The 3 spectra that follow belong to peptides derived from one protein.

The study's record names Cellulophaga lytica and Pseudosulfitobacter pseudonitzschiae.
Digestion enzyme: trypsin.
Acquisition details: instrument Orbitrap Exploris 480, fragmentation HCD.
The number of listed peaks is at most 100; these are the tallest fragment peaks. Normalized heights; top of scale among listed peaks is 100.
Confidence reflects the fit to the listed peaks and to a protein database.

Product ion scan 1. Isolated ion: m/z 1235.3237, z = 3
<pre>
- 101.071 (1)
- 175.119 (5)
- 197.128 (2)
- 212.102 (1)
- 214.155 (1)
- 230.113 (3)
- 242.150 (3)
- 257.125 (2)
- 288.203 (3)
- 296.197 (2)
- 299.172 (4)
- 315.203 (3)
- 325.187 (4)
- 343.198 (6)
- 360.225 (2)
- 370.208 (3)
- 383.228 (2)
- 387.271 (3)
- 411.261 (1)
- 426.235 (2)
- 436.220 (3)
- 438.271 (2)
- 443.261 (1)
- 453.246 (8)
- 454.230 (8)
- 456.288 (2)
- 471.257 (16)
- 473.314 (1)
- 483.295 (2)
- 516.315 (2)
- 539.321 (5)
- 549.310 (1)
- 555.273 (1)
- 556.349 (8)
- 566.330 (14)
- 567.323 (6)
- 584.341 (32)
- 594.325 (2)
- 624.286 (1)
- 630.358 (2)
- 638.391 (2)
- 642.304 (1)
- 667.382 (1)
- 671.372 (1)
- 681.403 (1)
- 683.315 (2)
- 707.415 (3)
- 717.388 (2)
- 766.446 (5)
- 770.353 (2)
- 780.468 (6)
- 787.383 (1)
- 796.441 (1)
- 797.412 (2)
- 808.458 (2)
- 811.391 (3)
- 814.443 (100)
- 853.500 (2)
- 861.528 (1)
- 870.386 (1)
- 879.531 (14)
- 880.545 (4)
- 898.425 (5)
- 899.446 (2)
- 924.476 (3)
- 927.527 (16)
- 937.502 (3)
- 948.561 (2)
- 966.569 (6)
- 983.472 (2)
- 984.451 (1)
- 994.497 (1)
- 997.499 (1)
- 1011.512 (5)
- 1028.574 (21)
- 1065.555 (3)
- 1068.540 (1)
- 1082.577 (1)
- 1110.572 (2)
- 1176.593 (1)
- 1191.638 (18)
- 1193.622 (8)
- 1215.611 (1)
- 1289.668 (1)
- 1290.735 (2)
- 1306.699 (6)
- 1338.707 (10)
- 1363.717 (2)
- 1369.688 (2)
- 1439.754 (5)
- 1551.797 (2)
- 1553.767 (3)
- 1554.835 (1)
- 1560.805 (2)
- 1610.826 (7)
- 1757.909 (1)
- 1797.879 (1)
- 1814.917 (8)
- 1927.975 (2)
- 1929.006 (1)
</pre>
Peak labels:
101.071,imm Q
175.119,y1
197.128,int. PV
212.102,b3-H2O
214.155,int. LQ-CO
230.113,b3
242.150,int. LQ
257.125,int. QQ
288.203,y2
296.197,int. PVV
299.172,int. GLQ
315.203,a4
325.187,b4-H2O
343.198,b4
370.208,int. QQI
383.228,int. PVVS
387.271,y3
426.235,int. PNLT
438.271,int. QIPV
443.261,a5
453.246,b5-H2O
454.230,b5-NH3
471.257,b5
516.315,y4
556.349,a6
566.330,b6-H2O
584.341,b6
594.325,int. PVVSPN
630.358,y5
717.388,y6
780.468,b8
797.412,y7-NH3
814.443,y7
861.528,b9-H2O
879.531,b9
899.446,y16-NH3++
927.527,y8
948.561,b10-H2O
966.569,b10
1028.574,y9
1191.638,y10
1290.735,b13
1338.707,y11
1369.688,y24++
1439.754,y12
1551.797,y28-H2O++
1560.805,y28++
1610.826,y14
1797.879,y16-NH3
1814.917,y16
Call: TAGLQIPVVSPNLTEQQIGFGNTFYTLPSNEVLR [0.99]

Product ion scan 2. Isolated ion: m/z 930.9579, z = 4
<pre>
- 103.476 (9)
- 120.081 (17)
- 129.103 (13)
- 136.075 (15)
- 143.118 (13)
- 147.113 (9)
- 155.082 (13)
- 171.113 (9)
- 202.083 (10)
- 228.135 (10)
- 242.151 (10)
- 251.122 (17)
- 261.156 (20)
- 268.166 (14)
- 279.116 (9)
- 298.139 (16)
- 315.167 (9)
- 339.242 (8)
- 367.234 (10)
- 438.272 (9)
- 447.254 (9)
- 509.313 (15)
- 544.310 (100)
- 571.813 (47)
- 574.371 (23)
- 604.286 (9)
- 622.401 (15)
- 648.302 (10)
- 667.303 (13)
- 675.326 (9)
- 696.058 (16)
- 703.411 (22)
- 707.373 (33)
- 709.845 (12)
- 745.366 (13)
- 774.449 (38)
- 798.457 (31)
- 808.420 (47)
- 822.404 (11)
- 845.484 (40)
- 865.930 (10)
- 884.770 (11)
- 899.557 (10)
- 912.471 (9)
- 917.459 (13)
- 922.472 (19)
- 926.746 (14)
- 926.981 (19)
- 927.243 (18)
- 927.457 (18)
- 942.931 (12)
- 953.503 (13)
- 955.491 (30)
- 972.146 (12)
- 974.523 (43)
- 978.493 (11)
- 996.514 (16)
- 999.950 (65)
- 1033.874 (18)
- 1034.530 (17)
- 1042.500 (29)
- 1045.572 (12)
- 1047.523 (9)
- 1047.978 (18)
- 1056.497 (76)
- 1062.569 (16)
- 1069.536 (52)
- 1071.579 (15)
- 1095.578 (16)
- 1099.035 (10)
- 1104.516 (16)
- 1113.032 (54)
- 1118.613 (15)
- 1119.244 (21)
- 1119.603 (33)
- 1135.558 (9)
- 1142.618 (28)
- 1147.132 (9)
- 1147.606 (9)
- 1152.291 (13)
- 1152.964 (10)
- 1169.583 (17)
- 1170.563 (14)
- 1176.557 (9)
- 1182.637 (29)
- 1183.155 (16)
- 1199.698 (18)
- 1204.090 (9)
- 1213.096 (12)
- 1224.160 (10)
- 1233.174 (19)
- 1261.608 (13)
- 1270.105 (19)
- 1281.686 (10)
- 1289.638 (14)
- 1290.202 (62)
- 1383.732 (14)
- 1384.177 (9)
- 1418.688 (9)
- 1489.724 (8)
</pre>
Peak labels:
120.081,imm F
129.103,y1-H2O
136.075,imm Y
147.113,y1
251.122,a2
261.156,y2
279.116,b2
315.167,int. LSN
447.254,y4
544.310,y5
707.373,y6
808.420,y7
884.770,b23+++
942.931,b16++
955.491,y8
999.950,b17++
1047.978,b18-NH3++
1056.497,b18++
1069.536,y9
1104.516,b19-NH3++
1113.032,b19++
1169.583,b10
1204.090,b21-H2O++
1213.096,b21++
1261.608,b22-NH3++
1270.105,b22++
Call: MFTTDLNKAFDRDDVDNLLLSNLNFTYPSVNK [0.90]

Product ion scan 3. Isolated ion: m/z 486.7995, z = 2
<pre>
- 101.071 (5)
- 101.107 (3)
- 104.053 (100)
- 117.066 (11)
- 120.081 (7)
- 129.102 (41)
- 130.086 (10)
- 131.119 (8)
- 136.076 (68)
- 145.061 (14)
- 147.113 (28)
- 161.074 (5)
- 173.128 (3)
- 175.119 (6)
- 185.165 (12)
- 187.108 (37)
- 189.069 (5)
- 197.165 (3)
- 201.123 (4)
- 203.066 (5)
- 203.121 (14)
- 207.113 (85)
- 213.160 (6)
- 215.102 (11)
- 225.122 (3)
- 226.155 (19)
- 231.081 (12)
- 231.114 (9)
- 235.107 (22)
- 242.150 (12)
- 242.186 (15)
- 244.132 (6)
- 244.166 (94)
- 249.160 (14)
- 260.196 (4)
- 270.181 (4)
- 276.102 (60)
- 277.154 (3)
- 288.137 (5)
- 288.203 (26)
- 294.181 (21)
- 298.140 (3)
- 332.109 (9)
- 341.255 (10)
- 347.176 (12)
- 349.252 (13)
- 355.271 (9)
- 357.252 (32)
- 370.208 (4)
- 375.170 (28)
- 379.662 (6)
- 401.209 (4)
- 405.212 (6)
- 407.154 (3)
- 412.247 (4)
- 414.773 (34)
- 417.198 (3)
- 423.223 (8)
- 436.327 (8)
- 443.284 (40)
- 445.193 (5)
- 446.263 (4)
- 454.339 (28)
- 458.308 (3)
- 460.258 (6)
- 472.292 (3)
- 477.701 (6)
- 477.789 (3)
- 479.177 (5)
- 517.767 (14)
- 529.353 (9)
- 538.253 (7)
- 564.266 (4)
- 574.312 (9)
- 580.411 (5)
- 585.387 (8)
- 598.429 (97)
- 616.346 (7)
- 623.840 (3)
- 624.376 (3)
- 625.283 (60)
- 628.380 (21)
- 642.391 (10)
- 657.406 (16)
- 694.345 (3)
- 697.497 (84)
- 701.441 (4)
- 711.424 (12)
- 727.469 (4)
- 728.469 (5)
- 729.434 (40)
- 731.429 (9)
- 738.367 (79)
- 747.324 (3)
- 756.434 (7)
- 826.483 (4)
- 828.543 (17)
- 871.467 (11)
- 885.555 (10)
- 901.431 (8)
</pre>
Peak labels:
101.107,imm K
104.053,imm M
117.066,a2
129.102,y1-H2O
130.086,y1-NH3
145.061,b2
147.113,y1
161.074,int. GM-CO
185.165,int. VL-CO
189.069,int. GM
213.160,int. VL
226.155,y2-H2O
242.186,int. LK
244.166,y2
276.102,b3
288.137,int. GMV
341.255,int. VLK
347.176,a4
349.252,y6++
355.271,int. LKL
357.252,y3
375.170,b4
414.773,y7++
443.284,y8++
454.339,int. VLKL
472.292,int. MVLK
477.789,precursor-H2O++
598.429,y5
616.346,b6
697.497,y6
701.441,a7
711.424,b7-H2O
729.434,b7
826.483,b8
828.543,y7
885.555,y8
Call: SGMVLKLPK [0.99]
Likely co-fragmented peptide: AYISDEFK/2 at m/z 486.74, with b2 235.107, y2 294.181, y3 423.223, y4 538.253, y5 625.283, y6 738.367, y7 901.431

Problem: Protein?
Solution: Peptidoglycan-binding lysin domain protein (Celly_0224, F0RH21, Cellulophaga lytica).

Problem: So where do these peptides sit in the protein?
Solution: SGMVLKLPK (413-421), TAGLQIPVVSPNLTEQQIGFGNTFYTLPSNEVLR (552-585), MFTTDLNKAFDRDDVDNLLLSNLNFTYPSVNK (680-711).

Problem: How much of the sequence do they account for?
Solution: 9%, that is 75 of 806 residues.